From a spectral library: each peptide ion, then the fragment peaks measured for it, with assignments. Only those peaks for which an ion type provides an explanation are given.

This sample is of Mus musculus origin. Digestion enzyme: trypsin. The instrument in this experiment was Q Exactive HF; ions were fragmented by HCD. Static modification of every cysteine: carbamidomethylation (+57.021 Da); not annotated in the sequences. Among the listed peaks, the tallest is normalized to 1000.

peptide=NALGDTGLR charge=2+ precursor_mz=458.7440
	158.092, 1000 "a2"
	175.119, 819 "y1"
	186.086, 439 "b2"
	271.176, 136 "a3"
	299.172, 72 "b3"
	446.273, 506 "y4"
	618.321, 548 "y6"
	731.400, 431 "y7"
Confidence: 95%

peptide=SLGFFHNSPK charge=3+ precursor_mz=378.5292
	110.071, 303 "Imm-H"
	120.081, 989 "Imm-F"
	129.102, 130 "y1-H2O"
	130.086, 52 "y1-NH3"
	147.113, 81 "y1"
	157.097, 17 "y3-H2O^2+"
	173.128, 1000 "a2"
	177.102, 413 "internal GF-CO"
	185.092, 11 "internal SP"
	201.124, 48 "b2"
	205.097, 64 "internal GF"
	226.154, 41 "y2-H2O"
	244.166, 185 "y2"
	252.109, 113 "internal HN"
	257.139, 36 "internal FH-CO"
	283.140, 11 "y5-NH3^2+"
	285.134, 140 "internal FH"
	291.653, 103 "y5^2+"
	321.133, 29 "internal HNS-H2O"
	331.196, 80 "y3"
	339.141, 74 "internal HNS"
	365.186, 53 "y6^2+"
	399.180, 55 "internal FHN"
	427.230, 19 "y4-H2O"
	432.201, 11 "internal FFH"
	445.240, 124 "y4"
	467.228, 15 "y8^2+"
	486.205, 36 "internal FHNS"
	489.225, 18 "internal GFFH"
	582.299, 131 "y5"
	729.368, 108 "y6"
Confidence: 99%

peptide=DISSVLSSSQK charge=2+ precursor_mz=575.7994
	101.071, 33 "Imm-Q"
	129.102, 109 "y1-H2O"
	130.086, 54 "y1-NH3"
	147.076, 23 "internal SS-CO"
	147.113, 96 "y1"
	157.060, 22 "internal SS-H2O"
	159.112, 20 "internal SV-CO"
	175.071, 41 "internal SS"
	185.164, 55 "internal VL-CO"
	187.108, 18 "internal SV"
	201.123, 1000 "a2"
	213.160, 20 "internal VL"
	216.098, 28 "internal SQ"
	229.118, 199 "b2"
	256.128, 83 "internal SSV-H2O"
	257.160, 25 "y2-H2O"
	258.143, 55 "y2-NH3"
	274.139, 43 "internal SSV"
	275.170, 34 "y2"
	298.139, 44 "b3-H2O"
	316.149, 23 "b3"
	362.203, 69 "y3"
	385.171, 33 "b4-H2O"
	387.225, 23 "internal ISSV"
	449.235, 67 "y4"
	536.266, 140 "y5"
	649.350, 157 "y6"
	748.417, 42 "y7"
	835.451, 49 "y8"
	904.468, 19 "y9-H2O"
	922.482, 127 "y9"
Confidence: 99%